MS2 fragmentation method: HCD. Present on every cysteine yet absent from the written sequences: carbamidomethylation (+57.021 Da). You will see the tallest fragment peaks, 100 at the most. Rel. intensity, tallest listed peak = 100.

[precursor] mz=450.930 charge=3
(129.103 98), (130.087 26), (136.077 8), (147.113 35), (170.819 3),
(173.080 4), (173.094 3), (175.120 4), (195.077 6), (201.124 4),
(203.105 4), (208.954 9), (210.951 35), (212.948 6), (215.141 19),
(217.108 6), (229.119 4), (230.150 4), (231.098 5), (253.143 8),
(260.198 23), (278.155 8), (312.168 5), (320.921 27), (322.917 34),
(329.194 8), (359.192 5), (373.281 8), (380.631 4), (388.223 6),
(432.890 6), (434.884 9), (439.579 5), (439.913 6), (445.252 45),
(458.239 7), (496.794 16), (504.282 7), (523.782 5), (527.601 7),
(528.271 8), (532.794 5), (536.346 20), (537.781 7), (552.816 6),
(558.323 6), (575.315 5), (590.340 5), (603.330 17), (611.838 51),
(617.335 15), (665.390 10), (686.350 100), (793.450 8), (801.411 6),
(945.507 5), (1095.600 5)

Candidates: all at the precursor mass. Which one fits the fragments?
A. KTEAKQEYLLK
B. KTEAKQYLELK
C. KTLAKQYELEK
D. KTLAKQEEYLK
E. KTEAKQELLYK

Answer: A (KTEAKQEYLLK).

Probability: 90%
Matched peaks: {"y1": 147.113, "y2": 260.198, "y3": 373.281, "y4": 536.346, "y5": 665.390, "y6": 793.450, "y8 2+": 496.794, "y10 2+": 611.838, "b2": 230.150, "b3": 359.192, "b5": 558.323, "y1-H2O": 129.103, "y1-NH3": 130.087, "y6-H2O 2+": 388.223, "y10-NH3 2+": 603.330, "b9-NH3 2+": 537.781, "precursor-NH3 3+": 445.252, "immonium Y": 136.077}